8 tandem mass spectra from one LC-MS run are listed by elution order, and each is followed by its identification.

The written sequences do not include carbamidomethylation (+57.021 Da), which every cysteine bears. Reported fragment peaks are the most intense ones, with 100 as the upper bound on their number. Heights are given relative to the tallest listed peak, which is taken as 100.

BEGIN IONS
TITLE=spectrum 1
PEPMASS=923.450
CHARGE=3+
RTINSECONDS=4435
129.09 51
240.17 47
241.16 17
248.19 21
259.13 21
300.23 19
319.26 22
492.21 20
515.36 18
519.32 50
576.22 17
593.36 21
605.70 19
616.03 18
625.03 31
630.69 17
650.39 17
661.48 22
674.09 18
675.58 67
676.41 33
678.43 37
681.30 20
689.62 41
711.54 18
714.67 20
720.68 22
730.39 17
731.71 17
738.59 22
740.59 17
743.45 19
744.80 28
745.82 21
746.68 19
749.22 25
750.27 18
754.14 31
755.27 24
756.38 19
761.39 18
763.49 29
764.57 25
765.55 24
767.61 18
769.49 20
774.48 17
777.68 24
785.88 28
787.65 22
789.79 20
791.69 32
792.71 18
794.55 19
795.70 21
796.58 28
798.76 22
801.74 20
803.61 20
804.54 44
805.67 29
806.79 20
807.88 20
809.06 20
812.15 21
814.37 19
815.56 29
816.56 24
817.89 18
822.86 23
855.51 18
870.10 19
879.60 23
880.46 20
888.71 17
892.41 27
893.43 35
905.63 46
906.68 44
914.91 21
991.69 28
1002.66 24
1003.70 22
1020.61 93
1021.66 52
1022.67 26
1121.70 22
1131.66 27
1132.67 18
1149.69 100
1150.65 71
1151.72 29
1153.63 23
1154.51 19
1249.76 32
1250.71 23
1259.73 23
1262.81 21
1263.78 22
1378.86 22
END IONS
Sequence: EKPPPDGEAVEVEELEDTEGVSLATK
Confidence: 0.90
Close rivals: n/a
Formula: C118H190N28O48
Matched intensity: 28%
Precursor neutral mass: 2767.328 Da
Ion assignments:
ion	m/z
b2-H2O	240.17
y2	248.19
y3	319.26
y5	519.32
b12 2+	625.03
y7	675.58
y7 13C	676.41
b13 2+	689.62
b14 2+	754.14
y8	804.54
y8 13C	805.67
y9	905.63
y10-H2O or b10-H2O	1002.66
y10 or b10	1020.61
a11	1121.70
b11-H2O or y11-H2O	1131.66
y11 or b11	1149.69
y12	1262.81

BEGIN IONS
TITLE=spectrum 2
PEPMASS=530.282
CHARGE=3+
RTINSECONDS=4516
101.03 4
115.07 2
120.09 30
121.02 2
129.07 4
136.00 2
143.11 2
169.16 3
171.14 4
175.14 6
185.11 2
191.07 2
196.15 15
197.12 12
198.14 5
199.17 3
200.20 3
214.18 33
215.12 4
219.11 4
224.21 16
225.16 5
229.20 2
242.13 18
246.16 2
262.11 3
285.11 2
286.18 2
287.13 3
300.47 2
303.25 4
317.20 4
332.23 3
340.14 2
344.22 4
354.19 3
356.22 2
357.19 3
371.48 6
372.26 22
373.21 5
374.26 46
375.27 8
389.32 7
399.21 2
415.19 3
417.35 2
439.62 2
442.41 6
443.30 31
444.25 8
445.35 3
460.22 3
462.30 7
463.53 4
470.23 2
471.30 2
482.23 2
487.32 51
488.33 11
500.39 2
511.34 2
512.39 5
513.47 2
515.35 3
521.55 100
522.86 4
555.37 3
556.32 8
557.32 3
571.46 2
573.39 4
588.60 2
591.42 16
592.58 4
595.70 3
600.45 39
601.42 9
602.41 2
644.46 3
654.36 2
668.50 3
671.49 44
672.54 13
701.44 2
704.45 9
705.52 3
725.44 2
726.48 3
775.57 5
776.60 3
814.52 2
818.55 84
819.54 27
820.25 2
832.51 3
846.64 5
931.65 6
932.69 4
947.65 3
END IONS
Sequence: GSAAAAAAATAALESISR
Confidence: 0.90
Close rivals: n/a
Formula: C65H113N21O25
Matched intensity: 13%
Precursor neutral mass: 1587.824 Da
Ion assignments:
ion	m/z
y1	175.14
y2	262.11
b4	287.13
b10 2+	372.26
b12 2+	443.30
y4	462.30
b8	571.46
y5	591.42
y5 13C	592.58
y6	704.45
y6 13C	705.52
y7	775.57
b11	814.52
y8	846.64
y9	947.65

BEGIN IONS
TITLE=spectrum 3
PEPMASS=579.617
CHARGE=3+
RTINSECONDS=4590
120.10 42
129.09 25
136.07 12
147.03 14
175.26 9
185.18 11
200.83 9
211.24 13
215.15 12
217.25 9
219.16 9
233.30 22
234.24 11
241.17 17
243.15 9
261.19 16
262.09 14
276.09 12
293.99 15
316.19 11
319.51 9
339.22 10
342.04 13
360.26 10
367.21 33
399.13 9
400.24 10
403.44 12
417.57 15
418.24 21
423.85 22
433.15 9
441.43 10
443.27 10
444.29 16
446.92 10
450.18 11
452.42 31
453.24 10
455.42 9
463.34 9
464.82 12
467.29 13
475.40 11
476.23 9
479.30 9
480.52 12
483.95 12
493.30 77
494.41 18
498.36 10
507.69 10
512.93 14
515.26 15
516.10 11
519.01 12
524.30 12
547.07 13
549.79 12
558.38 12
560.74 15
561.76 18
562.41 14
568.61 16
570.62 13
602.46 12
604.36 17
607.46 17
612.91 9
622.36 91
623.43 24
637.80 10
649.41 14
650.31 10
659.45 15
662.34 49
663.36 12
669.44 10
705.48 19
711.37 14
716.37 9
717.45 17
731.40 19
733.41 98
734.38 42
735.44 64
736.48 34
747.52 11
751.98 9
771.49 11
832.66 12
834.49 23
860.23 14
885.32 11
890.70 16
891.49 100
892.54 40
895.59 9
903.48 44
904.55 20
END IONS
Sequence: QM(+15.99)AAPFAIGVLEGCEK
Confidence: 0.99
Close rivals: n/a
Formula: C75H121N19O24S2
Matched intensity: 51%
Precursor neutral mass: 1735.829 Da
Ion assignments:
ion	m/z
imm(F)	120.10
b2 or y2	276.09
b7 2+	367.21
b4-H2O	400.24
b4 or y3-H2O	418.24
b8 2+	423.85
b9 2+	452.42
y4	493.30
y4 13C	494.41
b5	515.26
b11 2+	558.38
y5	622.36
y5 13C	623.43
b6	662.34
b6 13C	663.36
b7-NH3	716.37
y14 2+ or b14 2+	731.40
b7	733.41
b7 13C	734.38
y6	735.44
y6 13C	736.48
y7	834.49
y8	891.49
y8 13C	892.54
b9	903.48
b9 13C	904.55

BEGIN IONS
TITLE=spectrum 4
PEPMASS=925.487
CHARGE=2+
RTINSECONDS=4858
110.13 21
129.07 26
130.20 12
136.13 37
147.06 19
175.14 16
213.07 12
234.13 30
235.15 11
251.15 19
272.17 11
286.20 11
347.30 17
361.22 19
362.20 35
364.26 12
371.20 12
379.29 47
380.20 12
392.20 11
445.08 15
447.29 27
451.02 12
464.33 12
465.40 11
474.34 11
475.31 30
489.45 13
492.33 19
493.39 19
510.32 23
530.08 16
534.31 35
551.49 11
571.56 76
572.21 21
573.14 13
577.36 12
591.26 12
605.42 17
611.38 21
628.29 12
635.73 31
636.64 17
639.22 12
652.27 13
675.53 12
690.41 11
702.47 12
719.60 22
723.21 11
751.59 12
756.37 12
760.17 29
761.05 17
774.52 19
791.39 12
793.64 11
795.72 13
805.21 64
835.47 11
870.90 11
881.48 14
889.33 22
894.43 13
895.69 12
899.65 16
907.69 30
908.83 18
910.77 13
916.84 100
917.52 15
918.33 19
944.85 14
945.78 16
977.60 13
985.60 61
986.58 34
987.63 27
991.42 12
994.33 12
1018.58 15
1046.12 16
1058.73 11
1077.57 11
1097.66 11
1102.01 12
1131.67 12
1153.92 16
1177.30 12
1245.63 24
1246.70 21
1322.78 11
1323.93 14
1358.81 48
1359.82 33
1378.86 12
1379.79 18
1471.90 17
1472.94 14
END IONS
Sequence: QLHLLNLEDYTYLSK
Confidence: 0.99
Close rivals: n/a
Formula: C85H132N20O26
Matched intensity: 40%
Precursor neutral mass: 1848.959 Da
Ion assignments:
ion	m/z
imm(H)	110.13
imm(Y)	136.13
y1	147.06
y2	234.13
y3	347.30
b3-H2O	361.22
b3-NH3	362.20
b3	379.29
b3 13C	380.20
a4	464.33
b4-H2O	474.34
b4-NH3	475.31
b4	492.33
y4	510.32
a5	577.36
b5	605.42
y5	611.38
b6-NH3	702.47
y6	774.52
y13 2+	805.21
y7	889.33
precursor-H2O 2+	916.84
y8	1018.58
y9	1131.67
y10	1245.63
y10 13C	1246.70
b11-H2O	1322.78
y11	1358.81
y11 13C	1359.82
y12	1471.90
y12 13C	1472.94

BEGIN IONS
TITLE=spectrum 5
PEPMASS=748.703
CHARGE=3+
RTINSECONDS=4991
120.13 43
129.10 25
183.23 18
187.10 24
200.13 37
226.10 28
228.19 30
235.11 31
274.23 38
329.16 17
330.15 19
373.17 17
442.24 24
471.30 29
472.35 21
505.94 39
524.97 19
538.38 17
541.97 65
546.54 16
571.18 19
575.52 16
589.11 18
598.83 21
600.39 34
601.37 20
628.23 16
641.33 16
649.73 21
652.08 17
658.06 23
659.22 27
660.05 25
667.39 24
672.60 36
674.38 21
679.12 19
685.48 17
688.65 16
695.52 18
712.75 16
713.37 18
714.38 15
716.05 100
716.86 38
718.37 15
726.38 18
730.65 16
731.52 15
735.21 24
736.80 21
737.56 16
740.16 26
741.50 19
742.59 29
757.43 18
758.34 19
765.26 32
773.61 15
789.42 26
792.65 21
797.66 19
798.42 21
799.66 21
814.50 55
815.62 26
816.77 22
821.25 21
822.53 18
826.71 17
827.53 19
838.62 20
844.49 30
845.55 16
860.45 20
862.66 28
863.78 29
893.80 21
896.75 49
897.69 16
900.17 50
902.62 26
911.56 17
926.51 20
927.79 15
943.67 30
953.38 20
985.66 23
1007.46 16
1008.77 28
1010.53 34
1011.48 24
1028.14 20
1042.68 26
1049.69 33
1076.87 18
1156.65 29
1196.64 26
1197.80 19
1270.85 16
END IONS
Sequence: DVNLKEDPHFFLDLGDDVR
Confidence: 0.99
Close rivals: n/a
Formula: C100H150N26O33
Matched intensity: 23%
Precursor neutral mass: 2243.087 Da
Ion assignments:
ion	m/z
imm(F)	120.13
a2	187.10
y2	274.23
b3	329.16
b4	442.24
b9 2+	524.97
y11 2+	667.39
y6	674.38
y12 2+	716.05
y13 2+	773.61
y7	789.42
b7	814.50
b7 13C	815.62
y8	902.62
b8	911.56
y9	1049.69
y10	1196.64
y10 13C	1197.80

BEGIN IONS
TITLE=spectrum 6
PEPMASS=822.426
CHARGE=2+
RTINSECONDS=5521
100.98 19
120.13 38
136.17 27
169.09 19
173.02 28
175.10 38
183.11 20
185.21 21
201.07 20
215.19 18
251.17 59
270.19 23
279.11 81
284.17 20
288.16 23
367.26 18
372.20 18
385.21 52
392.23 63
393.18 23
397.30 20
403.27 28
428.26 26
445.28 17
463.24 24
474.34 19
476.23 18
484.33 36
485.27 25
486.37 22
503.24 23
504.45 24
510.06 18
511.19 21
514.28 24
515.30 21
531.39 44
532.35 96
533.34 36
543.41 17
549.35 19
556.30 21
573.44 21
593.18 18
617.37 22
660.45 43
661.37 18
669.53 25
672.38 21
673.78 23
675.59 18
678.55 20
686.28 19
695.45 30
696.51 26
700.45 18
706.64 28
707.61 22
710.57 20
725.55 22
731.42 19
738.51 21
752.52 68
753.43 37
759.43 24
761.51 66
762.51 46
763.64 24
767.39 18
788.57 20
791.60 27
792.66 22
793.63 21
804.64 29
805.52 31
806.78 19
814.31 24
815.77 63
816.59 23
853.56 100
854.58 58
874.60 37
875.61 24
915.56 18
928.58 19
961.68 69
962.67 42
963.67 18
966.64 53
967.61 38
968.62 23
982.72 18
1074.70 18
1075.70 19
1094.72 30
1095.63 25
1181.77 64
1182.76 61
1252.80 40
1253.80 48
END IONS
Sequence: DYLASQLTGYPFLR
Confidence: 0.99
Close rivals: n/a
Formula: C77H114N18O22
Matched intensity: 36%
Precursor neutral mass: 1642.837 Da
Ion assignments:
ion	m/z
imm(F)	120.13
imm(Y)	136.17
y1	175.10
a2	251.17
b2	279.11
y2	288.16
b3	392.23
b3 13C	393.18
b4-H2O	445.28
b4	463.24
y4 or b5-H2O	532.35
b6-H2O	660.45
b6 or y5-NH3	678.55
y5	695.45
y6	752.52
y6 13C	753.43
b7	791.60
y7	853.56
y7 13C	854.58
y8	966.64
y8 13C	967.61
y9	1094.72
y10	1181.77
y11	1252.80

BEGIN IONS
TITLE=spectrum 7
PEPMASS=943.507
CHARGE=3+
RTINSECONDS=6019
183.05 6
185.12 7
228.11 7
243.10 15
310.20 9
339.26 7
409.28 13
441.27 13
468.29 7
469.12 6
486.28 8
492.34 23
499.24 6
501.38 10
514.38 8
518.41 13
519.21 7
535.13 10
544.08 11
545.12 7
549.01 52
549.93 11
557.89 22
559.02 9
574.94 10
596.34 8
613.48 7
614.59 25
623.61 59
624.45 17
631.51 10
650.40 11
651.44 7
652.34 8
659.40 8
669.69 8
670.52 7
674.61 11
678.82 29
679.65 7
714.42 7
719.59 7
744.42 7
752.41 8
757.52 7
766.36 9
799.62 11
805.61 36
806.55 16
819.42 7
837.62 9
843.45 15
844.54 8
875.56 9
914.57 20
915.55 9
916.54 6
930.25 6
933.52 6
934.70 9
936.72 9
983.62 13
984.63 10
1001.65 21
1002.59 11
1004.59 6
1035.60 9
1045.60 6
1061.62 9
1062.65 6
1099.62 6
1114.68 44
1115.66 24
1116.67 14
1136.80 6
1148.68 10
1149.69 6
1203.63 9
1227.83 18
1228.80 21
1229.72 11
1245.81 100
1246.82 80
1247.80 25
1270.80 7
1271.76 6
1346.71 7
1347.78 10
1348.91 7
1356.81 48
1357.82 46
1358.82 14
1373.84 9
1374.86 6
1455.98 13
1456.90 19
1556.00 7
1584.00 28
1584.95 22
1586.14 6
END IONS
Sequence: DEIRETVASLLEVQPSGAQPLSVVYK
Confidence: 0.99
Close rivals: n/a
Formula: C125H206N32O42
Matched intensity: 59%
Precursor neutral mass: 2827.499 Da
Ion assignments:
ion	m/z
y2	310.20
y3	409.28
b9 2+	501.38
b4	514.38
b10-H2O 2+	549.01
b10 2+	557.89
y11 2+	574.94
b11 2+	614.59
y12 2+	623.61
b13-H2O 2+	719.59
b6	744.42
y7	805.61
y7 13C	806.55
b7	843.45
b7 13C	844.54
b16-H2O 2+	875.56
b8	914.57
b8 13C	915.55
y8	933.52
b9-H2O	983.62
b9-H2O 13C	984.63
b9	1001.65
b9 13C	1002.59
y9	1004.59
b10	1114.68
b10 13C	1115.66
y11	1148.68
y11 13C	1149.69
b11 or y12-H2O	1227.83
y12-NH3	1228.80
y12-NH3 13C	1229.72
y12	1245.81
y12 13C	1246.82
b12	1356.81
b12 13C	1357.82
y13	1373.84
y13 13C	1374.86
b13	1455.98
b14 or y15-H2O	1584.00

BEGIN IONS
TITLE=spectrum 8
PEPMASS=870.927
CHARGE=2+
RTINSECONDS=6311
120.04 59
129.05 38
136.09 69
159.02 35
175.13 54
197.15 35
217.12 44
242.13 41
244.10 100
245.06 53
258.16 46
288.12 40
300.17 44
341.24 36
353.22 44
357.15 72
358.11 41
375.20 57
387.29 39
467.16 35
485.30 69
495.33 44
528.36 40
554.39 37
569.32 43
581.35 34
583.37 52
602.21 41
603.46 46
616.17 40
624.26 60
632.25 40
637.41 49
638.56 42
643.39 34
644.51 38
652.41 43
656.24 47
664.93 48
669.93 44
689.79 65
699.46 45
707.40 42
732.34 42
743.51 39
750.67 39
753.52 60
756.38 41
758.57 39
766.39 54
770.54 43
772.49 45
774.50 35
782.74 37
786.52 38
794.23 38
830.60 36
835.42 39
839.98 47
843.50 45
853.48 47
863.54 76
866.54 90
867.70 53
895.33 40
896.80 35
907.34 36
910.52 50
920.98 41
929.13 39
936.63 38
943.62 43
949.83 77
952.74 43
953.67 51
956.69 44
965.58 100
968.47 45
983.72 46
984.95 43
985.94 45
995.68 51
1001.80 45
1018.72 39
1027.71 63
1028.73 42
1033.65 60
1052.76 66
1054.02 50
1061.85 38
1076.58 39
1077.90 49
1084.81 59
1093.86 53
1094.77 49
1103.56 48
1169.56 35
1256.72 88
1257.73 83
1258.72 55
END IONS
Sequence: GGELQYQVIEEGSFGK
Confidence: 0.99
Close rivals: n/a
Formula: C77H117N19O27
Matched intensity: 21%
Precursor neutral mass: 1739.839 Da
Ion assignments:
ion	m/z
imm(F)	120.04
imm(Y)	136.09
b3	244.10
b4	357.15
b5	485.30
y5	495.33
y6	624.26
y7	753.52
y8	866.54
y8 13C	867.70
y9	965.58
y10	1093.86
y11	1256.72
y11 13C	1257.73

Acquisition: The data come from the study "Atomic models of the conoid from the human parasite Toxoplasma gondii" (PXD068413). Sample: Toxoplasma gondii. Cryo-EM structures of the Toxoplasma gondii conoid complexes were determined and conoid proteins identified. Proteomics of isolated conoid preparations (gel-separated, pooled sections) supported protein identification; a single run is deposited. The protease here was trypsin. Tandem mass spectra were obtained on Orbitrap Eclipse. Fragment tolerance: 0.5 m/z.